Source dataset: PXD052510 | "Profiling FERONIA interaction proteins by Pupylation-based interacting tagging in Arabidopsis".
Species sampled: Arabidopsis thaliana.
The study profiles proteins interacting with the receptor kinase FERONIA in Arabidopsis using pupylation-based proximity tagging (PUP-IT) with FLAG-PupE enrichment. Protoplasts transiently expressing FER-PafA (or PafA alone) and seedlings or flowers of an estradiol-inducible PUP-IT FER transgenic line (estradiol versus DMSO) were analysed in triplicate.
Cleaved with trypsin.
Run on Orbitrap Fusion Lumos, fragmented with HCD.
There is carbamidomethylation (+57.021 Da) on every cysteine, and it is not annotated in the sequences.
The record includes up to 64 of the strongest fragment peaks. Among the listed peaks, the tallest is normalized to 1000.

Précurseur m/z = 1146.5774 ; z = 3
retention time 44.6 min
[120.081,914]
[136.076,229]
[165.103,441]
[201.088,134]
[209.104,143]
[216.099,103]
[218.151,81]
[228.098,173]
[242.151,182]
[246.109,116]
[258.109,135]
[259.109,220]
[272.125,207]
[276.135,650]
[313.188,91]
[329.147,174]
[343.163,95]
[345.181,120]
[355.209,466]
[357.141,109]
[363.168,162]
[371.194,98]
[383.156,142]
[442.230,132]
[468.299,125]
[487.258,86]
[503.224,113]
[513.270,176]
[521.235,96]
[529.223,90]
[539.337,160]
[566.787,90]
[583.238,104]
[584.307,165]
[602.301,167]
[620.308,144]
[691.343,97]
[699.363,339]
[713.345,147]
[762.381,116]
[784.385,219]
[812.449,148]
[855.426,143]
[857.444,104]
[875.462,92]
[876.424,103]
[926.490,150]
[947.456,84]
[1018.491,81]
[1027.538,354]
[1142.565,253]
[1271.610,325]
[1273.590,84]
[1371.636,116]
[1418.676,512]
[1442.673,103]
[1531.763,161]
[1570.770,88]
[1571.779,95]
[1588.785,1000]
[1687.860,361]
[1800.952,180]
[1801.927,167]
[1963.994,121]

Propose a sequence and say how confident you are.
FQSSAVAALQEAAEAYLVGLFEDTNLCAIHAK 99%

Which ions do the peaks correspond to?
218.151 y(2), 355.209 y(3), 468.299 y(4), 539.337 y(5), 699.363 y(6), 812.449 y(7), 926.490 y(8), 1027.538 y(9), 1142.565 y(10), 1271.610 y(11), 1418.676 y(12), 1531.763 y(13), 1588.785 y(14), 1687.860 y(15), 1800.952 y(16), 1963.994 y(17), 276.135 b(2), 363.168 b(3), 521.235 b(5), 620.308 b(6), 691.343 b(7), 762.381 b(8), 875.462 b(9), 1570.770 y(14)-H2O, 259.109 b(2)-NH3, 503.224 b(5)-H2O, 602.301 b(6)-H2O, 201.088 int(EA), 209.104 int(HA), 216.099 int(QS), 228.098 int(SSA-H2O), 242.151 int(LQ), 246.109 int(SSA), 258.109 int(QE), 272.125 int(EAA), 313.188 int(ALQ), 329.147 int(QEA), 343.163 int(AAEA), 345.181 int(SSAV), 371.194 int(LQE), 442.230 int(ALQE), 120.081 imm. F, 136.076 imm. Y, 1571.779 y(14)-H2O+i

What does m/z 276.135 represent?
The peak at m/z 276.135 is the ion b(2), which here means the first 2 residues (FQ), charge 1+.

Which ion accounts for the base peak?
Peak m/z 1588.785 -> y(14): the last 14 residues (GLFEDTNLCAIHAK), charge 1+.